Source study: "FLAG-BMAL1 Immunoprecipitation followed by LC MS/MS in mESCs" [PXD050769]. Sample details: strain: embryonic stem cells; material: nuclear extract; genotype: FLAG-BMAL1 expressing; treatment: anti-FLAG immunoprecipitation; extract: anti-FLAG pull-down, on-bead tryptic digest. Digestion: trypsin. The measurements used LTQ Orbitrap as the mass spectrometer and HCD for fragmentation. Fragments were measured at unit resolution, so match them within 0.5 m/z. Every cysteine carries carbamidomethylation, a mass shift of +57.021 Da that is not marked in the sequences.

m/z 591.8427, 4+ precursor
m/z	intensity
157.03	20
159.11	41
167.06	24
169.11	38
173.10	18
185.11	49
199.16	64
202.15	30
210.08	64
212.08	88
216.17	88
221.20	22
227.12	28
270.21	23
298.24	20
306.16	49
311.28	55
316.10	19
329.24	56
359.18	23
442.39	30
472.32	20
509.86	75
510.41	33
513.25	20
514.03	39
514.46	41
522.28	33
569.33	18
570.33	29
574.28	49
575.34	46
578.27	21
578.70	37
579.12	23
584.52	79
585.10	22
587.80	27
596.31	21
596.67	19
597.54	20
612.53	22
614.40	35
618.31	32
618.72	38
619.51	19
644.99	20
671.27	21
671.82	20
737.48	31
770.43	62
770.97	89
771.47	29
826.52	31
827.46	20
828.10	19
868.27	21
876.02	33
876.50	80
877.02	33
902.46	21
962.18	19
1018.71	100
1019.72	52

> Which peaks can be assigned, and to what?
359.18,y3
472.32,y4
737.48,y7
578.70,y11^2
671.27,y13^2
770.43,y15^2
876.02,y17^2
584.52,y17^3
618.31,y18^3
962.18,y19^2
216.17,b2
329.24,b3
442.39,b4
513.25,b5
614.40,b6
596.31,b6-H2O or b12-H2O^2
1018.71,y10 or y20^2

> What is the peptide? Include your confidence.
SKLIATPNPTSVHPALGAHLIAR
Conf.: 99%

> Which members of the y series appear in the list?
y3, y4, y7, y11, y13, y15, y17, y18 and y19.

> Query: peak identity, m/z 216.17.
The peak at m/z 216.17 is the ion b2, which here means the first 2 residues (SK), charge 1+.